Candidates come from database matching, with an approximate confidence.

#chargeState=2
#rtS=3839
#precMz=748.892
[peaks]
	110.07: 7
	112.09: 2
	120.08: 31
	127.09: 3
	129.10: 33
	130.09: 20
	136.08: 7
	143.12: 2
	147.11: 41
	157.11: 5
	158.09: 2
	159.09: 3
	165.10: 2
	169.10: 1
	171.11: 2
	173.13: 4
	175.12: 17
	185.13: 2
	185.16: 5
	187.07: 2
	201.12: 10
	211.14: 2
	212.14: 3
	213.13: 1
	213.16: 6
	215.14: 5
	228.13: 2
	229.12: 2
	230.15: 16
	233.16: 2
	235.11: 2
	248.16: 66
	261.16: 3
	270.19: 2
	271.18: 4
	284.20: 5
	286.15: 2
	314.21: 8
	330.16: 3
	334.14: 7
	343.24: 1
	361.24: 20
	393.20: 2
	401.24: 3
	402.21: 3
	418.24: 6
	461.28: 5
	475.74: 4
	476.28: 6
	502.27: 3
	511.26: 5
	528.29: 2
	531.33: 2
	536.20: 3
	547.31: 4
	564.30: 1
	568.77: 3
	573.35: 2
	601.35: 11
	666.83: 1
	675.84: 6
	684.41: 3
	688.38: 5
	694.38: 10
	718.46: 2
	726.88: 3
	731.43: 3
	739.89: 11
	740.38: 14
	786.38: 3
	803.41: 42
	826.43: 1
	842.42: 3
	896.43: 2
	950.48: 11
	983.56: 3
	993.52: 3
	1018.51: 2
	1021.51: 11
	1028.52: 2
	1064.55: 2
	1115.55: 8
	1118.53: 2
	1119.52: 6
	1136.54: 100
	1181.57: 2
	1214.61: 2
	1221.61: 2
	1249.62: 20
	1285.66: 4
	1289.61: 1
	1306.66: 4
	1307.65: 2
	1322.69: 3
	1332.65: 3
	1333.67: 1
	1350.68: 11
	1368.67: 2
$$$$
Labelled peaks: 147.11 [y_1] | 248.16 [y_2] | 361.24 [y_3] | 476.28 [y_4] | 547.31 [y_5] | 694.38 [y_6] | 896.43 [y_8] | 270.19 [b_2] | 601.35 [b_5] | 688.38 [b_6] | 803.41 [b_7] | 402.21 [b_7++] | 950.48 [b_8] | 475.74 [b_8++] | 1021.51 [b_9] | 511.26 [b_9++] | 1136.54 [b_10] | 568.77 [b_10++] | 1249.62 [b_11] | 1350.68 [b_12] | 675.84 [b_12++] | 129.10 [y_1-H2O] | 130.09 [y_1-NH3] | 230.15 [y_2-H2O] | 343.24 [y_3-H2O] | 786.38 [b_7-NH3] | 393.20 [b_7-H2O++] | 1118.53 [b_10-H2O] | 1119.52 [b_10-NH3] | 1332.65 [b_12-H2O] | 666.83 [b_12-H2O++] | 993.52 [a_9] | 739.89 [p-H2O++] | 740.38 [p-NH3++] | 173.13 [int TV-CO] | 187.07 [int AD] | 201.12 [int TV] | 215.14 [int IT] | 229.12 [int DI] | 330.16 [int DIT] | 334.14 [int DFA] | 112.09 [immonium R-NH3] | 120.08 [immonium F]
Putative peptide: RLMTVSDFADITK (prob. 0.99)
Modifications: none; Formula: C65H109N17O21S; Calculated mass: 1495.7705 Da; Share of listed intensity explained: 76%; Source protein: Large ribosomal subunit protein uL2 (rplB, Q1D772); Residues: 14-26; Order taken from the database: R1-L2, M3-V5

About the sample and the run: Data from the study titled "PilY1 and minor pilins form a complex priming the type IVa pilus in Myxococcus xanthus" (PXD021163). The sample material stems from Myxococcus xanthus DK 1622. The sample: strain: DK1622 derivative. Peptides were generated by digestion with trypsin. Analysis was carried out on Q Exactive.